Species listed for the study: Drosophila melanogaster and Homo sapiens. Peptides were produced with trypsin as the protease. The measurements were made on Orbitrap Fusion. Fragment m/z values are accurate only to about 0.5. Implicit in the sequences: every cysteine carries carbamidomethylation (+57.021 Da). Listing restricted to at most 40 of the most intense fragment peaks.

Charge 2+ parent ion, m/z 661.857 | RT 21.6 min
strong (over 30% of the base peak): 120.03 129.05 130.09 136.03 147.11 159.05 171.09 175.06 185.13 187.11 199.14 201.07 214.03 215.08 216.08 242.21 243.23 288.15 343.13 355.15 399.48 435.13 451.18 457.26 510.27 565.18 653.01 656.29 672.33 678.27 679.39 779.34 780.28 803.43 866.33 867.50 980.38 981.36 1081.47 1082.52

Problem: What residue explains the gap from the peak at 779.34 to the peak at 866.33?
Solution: Here the gap is 86.99, a match for serine (S) with its residue mass of 87.03.

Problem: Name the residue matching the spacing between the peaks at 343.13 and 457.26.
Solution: The spacing comes out at 114.13. That corresponds to asparagine (N), residue mass 114.04.

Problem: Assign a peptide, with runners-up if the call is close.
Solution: AGITNSTLNYLR - 99%

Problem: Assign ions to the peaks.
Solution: 129.05 = b2; 136.03 = immonium Y; 175.06 = y1; 214.03 = a3; 288.15 = y2; 343.13 = b4; 451.18 = y3; 457.26 = b5; 565.18 = y4; 653.01 = precursor-H2O^2+; 678.27 = y5; 679.39 = y5 M+1; 779.34 = y6; 780.28 = y6 M+1; 866.33 = y7; 867.50 = y7 M+1; 980.38 = y8; 981.36 = y8 M+1; 1081.47 = y9; 1082.52 = y9 M+1

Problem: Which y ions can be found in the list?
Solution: y1, y2, y3, y4, y5, y6, y7, y8 and y9.